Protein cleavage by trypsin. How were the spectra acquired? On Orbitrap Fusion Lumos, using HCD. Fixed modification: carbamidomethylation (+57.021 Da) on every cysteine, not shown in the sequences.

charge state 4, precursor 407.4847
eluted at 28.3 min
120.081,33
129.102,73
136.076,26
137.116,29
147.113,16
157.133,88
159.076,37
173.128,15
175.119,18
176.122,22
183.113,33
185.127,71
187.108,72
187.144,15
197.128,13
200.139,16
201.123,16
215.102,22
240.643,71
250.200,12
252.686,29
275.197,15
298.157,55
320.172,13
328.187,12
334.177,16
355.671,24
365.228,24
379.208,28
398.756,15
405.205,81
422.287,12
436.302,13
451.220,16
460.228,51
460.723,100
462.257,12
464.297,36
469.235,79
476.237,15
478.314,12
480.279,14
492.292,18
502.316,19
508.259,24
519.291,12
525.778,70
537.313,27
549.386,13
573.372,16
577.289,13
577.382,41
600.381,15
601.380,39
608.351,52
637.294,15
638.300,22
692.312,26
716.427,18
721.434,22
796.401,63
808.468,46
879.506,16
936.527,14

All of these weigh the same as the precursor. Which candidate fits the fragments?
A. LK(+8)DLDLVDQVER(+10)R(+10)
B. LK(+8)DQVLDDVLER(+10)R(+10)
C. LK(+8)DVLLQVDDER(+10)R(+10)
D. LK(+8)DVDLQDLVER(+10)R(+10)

C
b and y ions that find a matching peak: 7 for A, 6 for B, 13 for C and 7 for D.

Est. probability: 99%
Ions assigned:
| m/z | ion |
|---|---|
| 176.122 | y2++ |
| 185.127 | y1 |
| 187.108 | int. DV-CO |
| 215.102 | int. DV |
| 240.643 | y3++ |
| 250.200 | b2 |
| 298.157 | y4++ |
| 328.187 | int. DVL |
| 355.671 | y5++ |
| 365.228 | b3 |
| 405.205 | y6++ |
| 436.302 | a4 |
| 460.228 | y7-H2O++ |
| 460.723 | y7-NH3++ |
| 464.297 | b4 |
| 469.235 | y7++ |
| 480.279 | y3 |
| 525.778 | y8++ |
| 549.386 | a5 |
| 577.382 | b5 |